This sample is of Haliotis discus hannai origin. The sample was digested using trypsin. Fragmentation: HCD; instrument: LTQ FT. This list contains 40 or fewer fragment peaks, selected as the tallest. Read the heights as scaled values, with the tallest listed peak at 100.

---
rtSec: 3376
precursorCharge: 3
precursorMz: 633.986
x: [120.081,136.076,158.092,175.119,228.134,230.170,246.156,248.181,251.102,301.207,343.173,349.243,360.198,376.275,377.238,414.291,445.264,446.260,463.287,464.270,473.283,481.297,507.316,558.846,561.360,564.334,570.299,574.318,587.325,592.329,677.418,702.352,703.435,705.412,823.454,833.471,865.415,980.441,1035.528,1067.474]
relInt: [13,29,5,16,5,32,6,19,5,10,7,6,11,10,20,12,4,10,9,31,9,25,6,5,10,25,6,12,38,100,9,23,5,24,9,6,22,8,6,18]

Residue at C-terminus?
R = arginine.

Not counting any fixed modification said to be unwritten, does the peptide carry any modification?
Yes, record a TMT 6/10/11-plex tag on the N-terminus.

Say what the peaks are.
y1+ +R (175.119), y2+ +A (246.156), y3+ +N (360.198), y4+ +L (473.283), y5+ +N (587.325), y6+ +D (702.352), y7+ +Y (865.415), y8+ +D (980.441), y9+ +S (1067.474), b1+ +(+229.16)-F (377.238), b2+ +S (464.270), b3+ +Q (592.329), b4+ +L (705.412), b5+ +Q (833.471), b7+ +SD (1035.528), y1-NH3+ (158.092), y3-NH3+ (343.173), y5-NH3+ (570.299), b2-H2O+ (446.260), b3-H2O+ (574.318), a1+ (349.243), a3+ (564.334), a4+ (677.418), int. NL (228.134), immonium F (120.081), immonium Y (136.076), cleaved tag (230.170)

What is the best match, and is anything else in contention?
  (+229.16)-FSQLQSDYDNLNAR (prob. 0.99)